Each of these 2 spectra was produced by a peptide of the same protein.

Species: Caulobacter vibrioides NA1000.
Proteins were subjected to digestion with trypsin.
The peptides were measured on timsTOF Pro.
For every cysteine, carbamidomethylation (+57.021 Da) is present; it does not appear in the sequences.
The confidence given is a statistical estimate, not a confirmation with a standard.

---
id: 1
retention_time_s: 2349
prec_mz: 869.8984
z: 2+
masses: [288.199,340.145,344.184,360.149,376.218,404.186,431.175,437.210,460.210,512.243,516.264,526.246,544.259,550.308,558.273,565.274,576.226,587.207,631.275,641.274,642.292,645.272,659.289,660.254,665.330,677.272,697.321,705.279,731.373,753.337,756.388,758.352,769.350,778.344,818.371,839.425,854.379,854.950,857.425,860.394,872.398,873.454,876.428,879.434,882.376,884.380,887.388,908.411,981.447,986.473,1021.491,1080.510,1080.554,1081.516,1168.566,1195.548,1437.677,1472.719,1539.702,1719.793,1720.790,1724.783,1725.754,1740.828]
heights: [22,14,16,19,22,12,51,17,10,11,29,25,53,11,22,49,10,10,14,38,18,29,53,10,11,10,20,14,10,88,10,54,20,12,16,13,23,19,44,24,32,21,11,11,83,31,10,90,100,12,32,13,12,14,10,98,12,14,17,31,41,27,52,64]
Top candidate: AETELDVVEGMQFDR
Est. probability: 99%
Fragment annotation: y8 981.447, y10 1195.548, y6 753.337, y7 882.376, b7 758.352, b5 544.259, b6 659.289, b4 431.175, y4 565.274, b8 857.425, b6-H2O 641.274, a5 516.264, b5-H2O 526.246, y3 437.210, internal-TEL 344.184, y9 13C 1081.516, b8-H2O 839.425, y9 1080.510, b9 986.473, y12 1437.677

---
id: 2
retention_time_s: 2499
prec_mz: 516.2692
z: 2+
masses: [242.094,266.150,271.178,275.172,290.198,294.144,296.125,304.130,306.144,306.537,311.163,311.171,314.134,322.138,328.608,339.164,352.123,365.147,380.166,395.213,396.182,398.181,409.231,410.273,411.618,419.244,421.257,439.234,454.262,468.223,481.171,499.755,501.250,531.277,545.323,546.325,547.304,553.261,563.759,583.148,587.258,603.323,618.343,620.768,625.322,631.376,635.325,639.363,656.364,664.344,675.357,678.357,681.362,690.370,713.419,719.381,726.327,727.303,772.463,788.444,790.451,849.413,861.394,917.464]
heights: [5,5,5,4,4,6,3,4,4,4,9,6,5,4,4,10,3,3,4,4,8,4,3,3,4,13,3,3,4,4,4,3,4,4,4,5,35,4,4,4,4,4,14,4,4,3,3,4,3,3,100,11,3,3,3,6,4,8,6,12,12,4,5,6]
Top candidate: ENLGAQMIR
Est. probability: 99%
Fragment annotation: y6 675.357, y4 547.304, y5 618.343, y3 419.244, y7 788.444, b3-H2O 339.164, b4-H2O 396.182, b7-NH3 727.303, y2-NH3 271.178, b7-H2O 726.327

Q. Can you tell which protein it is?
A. Chaperonin GroEL (groEL, B8H163).

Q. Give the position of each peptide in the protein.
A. ENLGAQMIR (67-75), AETELDVVEGMQFDR (183-197).

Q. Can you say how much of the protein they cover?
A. That is 24 of 547 residues, so 4%.